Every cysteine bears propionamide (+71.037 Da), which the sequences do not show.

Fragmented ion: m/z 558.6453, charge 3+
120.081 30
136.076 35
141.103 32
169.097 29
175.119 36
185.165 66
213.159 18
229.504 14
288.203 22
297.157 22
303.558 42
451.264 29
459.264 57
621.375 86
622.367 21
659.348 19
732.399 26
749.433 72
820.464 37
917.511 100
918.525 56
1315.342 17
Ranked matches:
  VLDTASGLPAQGLYLR (confidence 0.99)
PTMs: none
Monoisotopic mass: 1672.9148 Da
Error: -0.4 ppm
Explained intensity: 77%
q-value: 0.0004
Protein's organism: Bos taurus
Ion assignments:
120.081 30 unknown
136.076 35 Imm-Y
141.103 32 internal PA-CO
169.097 29 internal PA
175.119 36 y1
185.165 66 a2
213.159 18 b2
229.504 14 unknown
288.203 22 y2
297.157 22 internal PAQ
303.558 42 unknown
451.264 29 y3
459.264 57 y8^2
621.375 86 y5
622.367 21 unknown
659.348 19 unknown
732.399 26 y6-NH3
749.433 72 y6
820.464 37 y7
917.511 100 y8
918.525 56 unknown
1315.342 17 unknown

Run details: Source species: Bos taurus. Conditions of this sample: strain: German Holstein; material: kidney cortex and medulla; medium: total mixed ration, 15% crude protein. Cleavage enzyme: trypsin. Analysis was carried out on Q Exactive HF.